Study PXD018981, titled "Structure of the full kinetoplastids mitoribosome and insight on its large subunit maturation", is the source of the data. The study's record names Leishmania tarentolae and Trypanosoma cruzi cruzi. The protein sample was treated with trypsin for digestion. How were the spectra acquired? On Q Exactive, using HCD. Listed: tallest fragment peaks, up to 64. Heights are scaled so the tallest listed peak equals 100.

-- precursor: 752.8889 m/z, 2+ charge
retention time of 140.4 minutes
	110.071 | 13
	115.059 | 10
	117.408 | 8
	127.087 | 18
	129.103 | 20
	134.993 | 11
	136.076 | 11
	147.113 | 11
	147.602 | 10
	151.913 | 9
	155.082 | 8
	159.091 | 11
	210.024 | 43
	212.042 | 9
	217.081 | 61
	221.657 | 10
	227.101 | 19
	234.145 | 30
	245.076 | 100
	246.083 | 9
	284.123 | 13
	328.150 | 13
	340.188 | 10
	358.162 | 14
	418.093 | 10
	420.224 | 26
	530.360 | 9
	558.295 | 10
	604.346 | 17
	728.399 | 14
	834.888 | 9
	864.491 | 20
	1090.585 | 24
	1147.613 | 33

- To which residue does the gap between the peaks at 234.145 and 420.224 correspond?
  The observed gap, 186.079, agrees with the residue mass of tryptophan (W), 186.079.

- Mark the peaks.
  147.113 -> y1 | 234.145 -> y2 | 420.224 -> y3 | 604.346 -> y5 | 864.491 -> y7 | 1090.585 -> y9 | 1147.613 -> y10 | 245.076 -> b2 | 358.162 -> b3 | 129.103 -> y1-H2O | 217.081 -> a2 | 127.087 -> GP-CO internal | 155.082 -> GP internal | 227.101 -> PE internal | 284.123 -> GPE internal | 340.188 -> PEL internal | 558.295 -> PELFA internal | 159.091 -> imm(W)

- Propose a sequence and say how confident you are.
  DELGPELFALWSK
How sure: 0.99